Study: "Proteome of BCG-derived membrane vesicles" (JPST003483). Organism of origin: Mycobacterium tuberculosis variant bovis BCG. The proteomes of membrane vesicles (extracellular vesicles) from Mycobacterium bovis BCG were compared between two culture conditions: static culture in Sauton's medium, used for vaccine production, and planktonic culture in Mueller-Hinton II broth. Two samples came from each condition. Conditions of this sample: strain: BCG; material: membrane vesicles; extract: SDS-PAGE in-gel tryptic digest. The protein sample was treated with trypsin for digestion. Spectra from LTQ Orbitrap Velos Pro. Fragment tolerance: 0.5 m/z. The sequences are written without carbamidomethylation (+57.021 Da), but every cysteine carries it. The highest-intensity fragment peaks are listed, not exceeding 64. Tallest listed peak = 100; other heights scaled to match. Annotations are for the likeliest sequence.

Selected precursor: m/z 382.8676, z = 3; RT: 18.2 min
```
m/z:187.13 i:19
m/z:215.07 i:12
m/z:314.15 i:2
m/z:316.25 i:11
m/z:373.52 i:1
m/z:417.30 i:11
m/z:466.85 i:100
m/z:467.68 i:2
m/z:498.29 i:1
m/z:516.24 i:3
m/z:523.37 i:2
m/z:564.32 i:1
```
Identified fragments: y_5²⁺ (316.25); y_7²⁺ (417.30); y_8²⁺ (466.85); y_9²⁺ (523.37); b_2 (215.07); b_3 (314.15); b_5 (516.24); a_2 (187.13)
Interpretation: TLVSDQRGDR
Reliability: secure, 99%
Mods: none; Elemental formula: C45H79N17O18; Cleavages seen: 4 of 9; Observed mass: 1145.581 Da